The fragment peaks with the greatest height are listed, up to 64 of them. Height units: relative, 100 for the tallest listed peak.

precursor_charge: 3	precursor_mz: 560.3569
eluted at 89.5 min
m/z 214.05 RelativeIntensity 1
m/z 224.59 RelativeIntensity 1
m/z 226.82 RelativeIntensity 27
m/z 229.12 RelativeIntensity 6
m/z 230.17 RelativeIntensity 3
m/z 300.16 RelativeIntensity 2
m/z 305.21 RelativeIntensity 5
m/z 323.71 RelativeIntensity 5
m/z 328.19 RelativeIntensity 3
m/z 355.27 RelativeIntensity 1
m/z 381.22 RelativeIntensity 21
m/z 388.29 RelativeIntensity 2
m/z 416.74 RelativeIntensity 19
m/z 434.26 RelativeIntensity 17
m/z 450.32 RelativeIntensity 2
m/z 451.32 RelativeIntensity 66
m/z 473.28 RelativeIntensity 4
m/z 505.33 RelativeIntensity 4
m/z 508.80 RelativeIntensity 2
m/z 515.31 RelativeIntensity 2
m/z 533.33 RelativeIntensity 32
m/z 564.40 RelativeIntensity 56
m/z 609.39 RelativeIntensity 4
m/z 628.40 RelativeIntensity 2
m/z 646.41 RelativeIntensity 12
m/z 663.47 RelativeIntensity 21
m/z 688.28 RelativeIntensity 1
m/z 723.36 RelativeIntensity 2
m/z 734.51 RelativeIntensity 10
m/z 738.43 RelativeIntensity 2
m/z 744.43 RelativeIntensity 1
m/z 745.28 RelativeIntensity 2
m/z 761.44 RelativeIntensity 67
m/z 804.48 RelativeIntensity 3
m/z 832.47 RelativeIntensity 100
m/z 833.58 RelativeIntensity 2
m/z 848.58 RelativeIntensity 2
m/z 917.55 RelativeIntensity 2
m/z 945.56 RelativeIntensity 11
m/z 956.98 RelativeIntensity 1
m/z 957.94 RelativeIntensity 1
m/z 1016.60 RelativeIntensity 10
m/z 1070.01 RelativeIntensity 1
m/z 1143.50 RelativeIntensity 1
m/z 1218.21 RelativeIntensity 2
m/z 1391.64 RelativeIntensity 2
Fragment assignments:
internal LD 229.12
internal LDA 300.16
intact tag 305.21
internal VLD 328.19
b1 434.26
y1 451.32
a2 505.33
b2-H2O 515.31
b2 533.33
y2 564.40
b3-H2O 628.40
b3 646.41
y3 663.47
y4 734.51
b4 761.44
a5 804.48
b5 832.47
b6 945.56
b7 1016.60
Shortlist:
1. [TMTpro]-EVLDALAVLK[TMTpro] | 0.99
Modifications: a TMTpro tag on the N-terminus and a TMTpro tag on K10
Formula: C65[13C]14H137N13[15N]4O21
Monoisotopic mass: 1678.0526 Da
Error: -2.2 ppm
Explained intensity: 79%
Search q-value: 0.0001
Protein match: DNA 3'-5' helicase (Bd3139, Q6MIL6)
Organism: Bdellovibrio bacteriovorus
Order not shown by the fragments: none

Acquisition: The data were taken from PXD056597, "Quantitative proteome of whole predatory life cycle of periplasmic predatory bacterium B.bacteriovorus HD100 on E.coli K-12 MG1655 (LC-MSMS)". Origin (species): Bdellovibrio bacteriovorus HD100. Conditions of this sample: strain: HD100 and K-12 MG1655; material: cell pellet; genotype: wild type; medium: Ca/HEPES buffer. Enzymatic digestion was performed using trypsin. The peptides were measured on Orbitrap Fusion Lumos.